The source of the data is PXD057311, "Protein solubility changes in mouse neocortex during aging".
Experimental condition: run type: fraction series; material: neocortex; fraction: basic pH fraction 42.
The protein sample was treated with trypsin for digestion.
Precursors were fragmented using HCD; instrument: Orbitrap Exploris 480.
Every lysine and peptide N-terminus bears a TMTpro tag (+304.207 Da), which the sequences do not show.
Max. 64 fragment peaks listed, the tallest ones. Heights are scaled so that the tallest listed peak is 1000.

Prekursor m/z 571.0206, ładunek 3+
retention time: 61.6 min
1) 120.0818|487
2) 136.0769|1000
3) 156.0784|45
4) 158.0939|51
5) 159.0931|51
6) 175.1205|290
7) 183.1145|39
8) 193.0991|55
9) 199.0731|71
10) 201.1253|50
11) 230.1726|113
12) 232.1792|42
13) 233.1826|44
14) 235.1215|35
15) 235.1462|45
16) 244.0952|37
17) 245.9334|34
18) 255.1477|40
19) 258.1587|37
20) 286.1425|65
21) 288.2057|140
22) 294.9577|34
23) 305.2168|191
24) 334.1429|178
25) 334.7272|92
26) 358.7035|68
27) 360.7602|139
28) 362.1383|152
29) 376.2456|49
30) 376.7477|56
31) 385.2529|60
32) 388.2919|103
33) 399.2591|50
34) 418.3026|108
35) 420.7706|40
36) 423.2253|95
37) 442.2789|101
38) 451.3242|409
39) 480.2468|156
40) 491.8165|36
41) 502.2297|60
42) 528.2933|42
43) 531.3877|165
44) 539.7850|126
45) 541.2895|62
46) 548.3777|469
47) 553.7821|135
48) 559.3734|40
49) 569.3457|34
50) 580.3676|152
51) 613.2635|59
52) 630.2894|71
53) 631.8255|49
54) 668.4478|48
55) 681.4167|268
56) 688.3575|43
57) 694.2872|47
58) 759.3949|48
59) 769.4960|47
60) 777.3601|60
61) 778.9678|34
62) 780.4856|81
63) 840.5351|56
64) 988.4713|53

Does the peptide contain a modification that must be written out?
None.

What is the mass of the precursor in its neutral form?
It comes to 1710.040 Da, via (m/z − 1.00728) × 3.

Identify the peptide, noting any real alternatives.
1) ILHTAWHPK, high, 99%

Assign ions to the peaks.
159.0931 = immonium W | 305.2168 = intact tag | 334.7272 = b3^2 | 376.2456 = b4-H2O^2 | 385.2529 = b4^2 | 418.3026 = b1 | 420.7706 = b5^2 | 451.3242 = y1 | 531.3877 = b2 | 548.3777 = y2 | 668.4478 = b3 | 769.4960 = b4 | 840.5351 = b5

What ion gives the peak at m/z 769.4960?
mz=769.4960; ion=b4; description=the first 4 residues (ILHT), charge 1+